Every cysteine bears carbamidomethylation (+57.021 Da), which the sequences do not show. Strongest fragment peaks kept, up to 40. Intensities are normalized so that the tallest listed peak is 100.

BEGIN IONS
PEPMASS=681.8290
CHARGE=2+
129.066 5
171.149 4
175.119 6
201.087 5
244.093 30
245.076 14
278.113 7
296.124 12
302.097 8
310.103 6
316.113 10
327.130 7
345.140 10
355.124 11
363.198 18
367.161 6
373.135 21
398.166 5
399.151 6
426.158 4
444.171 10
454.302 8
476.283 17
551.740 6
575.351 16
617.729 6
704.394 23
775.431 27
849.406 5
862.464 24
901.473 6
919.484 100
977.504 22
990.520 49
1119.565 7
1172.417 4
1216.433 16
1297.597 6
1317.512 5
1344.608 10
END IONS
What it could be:
  AGDEAGSAEVLSTR: 0.99
Mods: none | Theoretical neutral mass: 1361.6423 Da | Backbone bonds with an ion: 11 of 13 | Observed mass: 1361.643 Da | Stretches of unproven order: A1-G2, S12-T13
What each peak is:
129.07	b2
175.12	y1
201.09	int EA
244.09	b3
245.08	int DE
302.10	int GDE
316.11	int DEA
345.14	a4
355.12	b4-H2O
363.20	y3
373.14	b4
426.16	b5-H2O
444.17	b5
476.28	y4
575.35	y5
704.39	y6
775.43	y7
862.46	y8
901.47	y9-H2O
919.48	y9
990.52	y10
1119.57	y11

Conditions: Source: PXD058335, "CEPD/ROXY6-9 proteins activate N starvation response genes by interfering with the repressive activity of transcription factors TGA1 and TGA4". The sample under study is from Arabidopsis thaliana. Roots labeled with 150 µM biotin for 1 h; streptavidin bead enrichment of biotinylated proteins, SDS-PAGE in-gel trypsin digest, C18 StageTip cleanup; nanoLC-MS/MS on Q Exactive HF, DDA top10 HCD. Conditions of this sample: strain: Col-0; material: root; treatment: biotin 150 µM, 1 h; extract: streptavidin pull-down of biotinylated proteins. The peptides come from proteins digested with trypsin. Analysis was carried out on Q Exactive HF. Multiply charged fragments may be listed at their singly charged m/z, since the data were charge-deconvoluted.